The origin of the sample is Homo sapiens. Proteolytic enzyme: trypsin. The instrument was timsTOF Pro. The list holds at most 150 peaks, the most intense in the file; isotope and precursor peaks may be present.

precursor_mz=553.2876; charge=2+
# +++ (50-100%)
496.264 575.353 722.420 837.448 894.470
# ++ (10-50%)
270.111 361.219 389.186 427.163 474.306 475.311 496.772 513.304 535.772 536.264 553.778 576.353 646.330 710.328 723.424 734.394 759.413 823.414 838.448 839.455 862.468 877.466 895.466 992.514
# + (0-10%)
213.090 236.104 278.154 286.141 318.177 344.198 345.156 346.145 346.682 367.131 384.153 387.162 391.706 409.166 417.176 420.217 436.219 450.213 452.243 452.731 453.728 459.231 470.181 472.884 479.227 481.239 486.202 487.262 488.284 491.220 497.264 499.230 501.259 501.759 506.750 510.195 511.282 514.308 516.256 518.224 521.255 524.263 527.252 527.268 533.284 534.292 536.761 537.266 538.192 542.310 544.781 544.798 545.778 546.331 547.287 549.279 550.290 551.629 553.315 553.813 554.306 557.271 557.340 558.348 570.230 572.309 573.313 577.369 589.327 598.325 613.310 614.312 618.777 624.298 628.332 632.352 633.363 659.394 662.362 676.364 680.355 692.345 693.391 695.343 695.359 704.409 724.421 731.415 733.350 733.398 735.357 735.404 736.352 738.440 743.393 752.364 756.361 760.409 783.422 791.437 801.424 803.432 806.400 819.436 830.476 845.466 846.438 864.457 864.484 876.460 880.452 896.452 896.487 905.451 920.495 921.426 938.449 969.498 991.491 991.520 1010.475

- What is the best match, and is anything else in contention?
  NPGDFTLSVR - 99%

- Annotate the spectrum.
  270.11 → internal PGD
361.22 → y3
384.15 → b4
417.18 → internal PGDF
474.31 → y4
475.31 → y4 M+1
487.26 → y9-H2O^2+
496.26 → y9^2+
518.22 → internal PGDFT
557.34 → y5-H2O
558.35 → y5-H2O M+1
575.35 → y5
576.35 → y5 M+1
704.41 → y6-H2O
722.42 → y6
723.42 → y6 M+1
724.42 → y6 M+2
819.44 → y7-H2O
837.45 → y7
838.45 → y7 M+1
839.46 → y7 M+2
876.46 → y8-H2O
894.47 → y8
895.47 → y8 M+1
991.52 → y9

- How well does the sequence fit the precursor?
  From the calculated m/z, 553.2855, an error of +3.9 ppm follows.

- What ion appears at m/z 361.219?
  The signal at m/z 361.219 corresponds to y3, namely the last 3 residues (SVR), charge 1+.